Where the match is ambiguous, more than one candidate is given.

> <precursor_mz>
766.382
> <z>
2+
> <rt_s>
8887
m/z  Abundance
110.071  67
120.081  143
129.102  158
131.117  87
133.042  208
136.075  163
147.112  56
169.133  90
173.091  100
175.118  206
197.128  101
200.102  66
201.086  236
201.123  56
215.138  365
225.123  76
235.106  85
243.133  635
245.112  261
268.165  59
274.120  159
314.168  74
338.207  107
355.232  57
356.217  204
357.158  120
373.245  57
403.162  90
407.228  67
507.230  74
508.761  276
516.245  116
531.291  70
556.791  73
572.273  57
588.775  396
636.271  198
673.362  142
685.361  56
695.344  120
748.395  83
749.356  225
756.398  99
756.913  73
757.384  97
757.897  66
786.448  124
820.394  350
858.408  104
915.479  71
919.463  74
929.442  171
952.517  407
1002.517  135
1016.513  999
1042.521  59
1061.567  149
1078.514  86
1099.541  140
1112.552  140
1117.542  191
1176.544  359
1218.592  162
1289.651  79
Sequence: ELIC[+57.0215]PVAIEQGM[+15.9949]R
Est. probability: 99%
Modifications: carbamidomethylation on C4 and oxidation on M12 | Elemental formula: C64H110N18O21S2 | Backbone bonds with an ion: 9 of 12 | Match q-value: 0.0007 | Precursor neutral mass: 1530.749 Da | Specificity: one end was not made by the enzyme | Order taken from the database: E1-L2, Q10-M12
Fragment matches:
y1 175.118
y4 507.230
y5 636.271
y6 749.356
y7 820.394
y8 919.463
y9 1016.513
y9++ 508.761
y10 1176.544
y10++ 588.775
b2 243.133
b3 356.217
b4 516.245
y5-CH4SO 572.273
y6-CH4SO 685.361
y7-CH4SO 756.398
y9-CH4SO 952.517
y10-CH4SO 1112.552
b2-H2O 225.123
b3-H2O 338.207
a2 215.138
internal PV-CO 169.133
internal PV 197.128
internal PVA 268.165
internal IC[+57.0215] 274.120
internal AIE 314.168
internal C[+57.0215]PV 357.158
immonium C(cam) 133.042

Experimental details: Cleavage enzyme: trypsin. The peptide ions were fragmented by HCD; the mass spectrometer was Q Exactive.